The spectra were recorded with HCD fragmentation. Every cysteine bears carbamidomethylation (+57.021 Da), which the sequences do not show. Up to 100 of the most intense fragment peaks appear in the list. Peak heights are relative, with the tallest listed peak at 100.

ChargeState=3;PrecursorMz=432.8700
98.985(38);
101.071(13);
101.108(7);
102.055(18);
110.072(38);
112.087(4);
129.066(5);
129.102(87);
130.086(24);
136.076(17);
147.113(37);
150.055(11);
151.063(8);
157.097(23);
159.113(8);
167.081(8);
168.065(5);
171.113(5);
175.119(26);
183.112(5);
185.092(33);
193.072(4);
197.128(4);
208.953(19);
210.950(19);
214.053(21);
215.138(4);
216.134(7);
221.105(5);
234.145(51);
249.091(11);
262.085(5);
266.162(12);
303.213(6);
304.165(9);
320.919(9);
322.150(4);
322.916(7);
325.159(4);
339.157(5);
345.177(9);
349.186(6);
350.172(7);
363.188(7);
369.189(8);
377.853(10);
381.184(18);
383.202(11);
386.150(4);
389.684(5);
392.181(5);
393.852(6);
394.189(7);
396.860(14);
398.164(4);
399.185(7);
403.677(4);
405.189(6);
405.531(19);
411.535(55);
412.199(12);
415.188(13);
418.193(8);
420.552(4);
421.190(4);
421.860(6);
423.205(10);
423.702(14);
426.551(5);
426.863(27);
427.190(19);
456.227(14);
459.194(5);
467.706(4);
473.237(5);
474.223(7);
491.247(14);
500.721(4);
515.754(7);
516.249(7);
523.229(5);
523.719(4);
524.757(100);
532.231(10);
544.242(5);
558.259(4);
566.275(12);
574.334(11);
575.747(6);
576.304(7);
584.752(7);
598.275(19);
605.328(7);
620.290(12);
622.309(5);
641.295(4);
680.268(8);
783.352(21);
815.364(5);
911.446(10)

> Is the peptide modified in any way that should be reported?
Yes. The peptide carries the following: oxidation on M2.

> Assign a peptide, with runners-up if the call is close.
TM[+15.9949]HKYEQESK (0.99)

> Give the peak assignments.
y8 2+ at 524.757, y1-H2O at 129.102, parent-CH4SO 3+ at 411.535, y2 at 234.145, Imm-H at 110.072, y1 at 147.113, b2-CH4SO at 185.092, parent-H2O 3+ at 426.863, y1-NH3 at 130.086, y6 at 783.352, parent-NH3 3+ at 427.190, y9 2+ at 598.275, Imm-E at 102.055, Imm-Y at 136.076, y7 2+ at 456.227, y4 at 491.247, Imm-Q at 101.071, y5 at 620.290, y9-CH4SO 2+ at 566.275, b2 at 249.091, y7 at 911.446, b8 2+ at 532.231, y3-H2O at 345.177, y8 3+ at 350.172, y4-NH3 at 474.223, y9 3+ at 399.185, y8-H2O 2+ at 515.754, y3 at 363.188, Imm-K at 101.108, y2-H2O at 216.134, y8-NH3 2+ at 516.249, b9 2+ at 575.747, b8-H2O 2+ at 523.229, b5 2+ at 339.157, y4-H2O at 473.237, b7-NH3 2+ at 459.194, y6 2+ at 392.181, b6 2+ at 403.677, b3-CH4SO at 322.150, b7 2+ at 467.706, b3 at 386.150, b8-NH3 2+ at 523.719